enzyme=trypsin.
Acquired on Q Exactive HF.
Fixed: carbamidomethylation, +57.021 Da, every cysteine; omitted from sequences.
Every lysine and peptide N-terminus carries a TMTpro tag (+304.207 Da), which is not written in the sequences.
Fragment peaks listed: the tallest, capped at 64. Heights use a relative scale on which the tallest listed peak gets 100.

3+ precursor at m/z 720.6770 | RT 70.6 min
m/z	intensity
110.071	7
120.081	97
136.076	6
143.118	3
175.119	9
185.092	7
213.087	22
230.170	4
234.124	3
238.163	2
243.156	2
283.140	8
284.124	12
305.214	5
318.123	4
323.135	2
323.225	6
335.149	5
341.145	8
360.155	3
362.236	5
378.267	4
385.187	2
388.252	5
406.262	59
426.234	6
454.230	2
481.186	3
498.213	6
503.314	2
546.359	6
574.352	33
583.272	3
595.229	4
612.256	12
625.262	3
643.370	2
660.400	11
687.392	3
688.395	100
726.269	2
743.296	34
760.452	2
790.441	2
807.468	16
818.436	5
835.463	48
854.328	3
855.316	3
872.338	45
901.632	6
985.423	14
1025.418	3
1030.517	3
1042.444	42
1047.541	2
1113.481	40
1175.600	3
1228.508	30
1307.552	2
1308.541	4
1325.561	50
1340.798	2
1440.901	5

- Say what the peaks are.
  b4 = 688.395, imm. F = 120.081, b1 = 406.262, y11 = 1325.561, b5 = 835.463, y6 = 872.338, y8 = 1042.444, y9 = 1113.481, y5 = 743.296, b3 = 574.352, y10 = 1228.508, internal-PD = 213.087, a5 = 807.468, y7 = 985.423, y4 = 612.256, internal-PDA = 284.124, a4 = 660.400, y1 = 175.119, internal-PDAG = 341.145, internal-PAN = 283.140, internal-PD-CO = 185.092, a3 = 546.359, y3 = 498.213, imm. Y = 136.076, b5-NH3 = 818.436, intact tag = 305.214, y2 = 335.149, y2-NH3 = 318.123, a1 = 378.267, y4-NH3 = 595.229, y11-NH3 = 1308.541, internal-FPD = 360.155, y8-NH3 = 1025.418, y6-NH3 = 855.316, b7-NH3 = 1030.517, y3-NH3 = 481.186, y6-H2O = 854.328, b9 = 1175.600, internal-PDAGLE = 583.272, b7 = 1047.541, b2 = 503.314, y11-H2O = 1307.552, y5-NH3 = 726.269, internal-PDAGL = 454.230

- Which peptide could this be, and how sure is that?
  TPANFPDAGLEMNYCR
Confidence in the match: very strong
Alternative assignments: -

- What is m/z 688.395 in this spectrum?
  Ion: b4. m/z: 688.395. Corresponds to the first 4 residues (TPAN), charge 1+.

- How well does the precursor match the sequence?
  -0.4 ppm, based on a calculated m/z of 720.6773.

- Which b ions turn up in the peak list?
  b1, b2, b3, b4, b5, b7 and b9.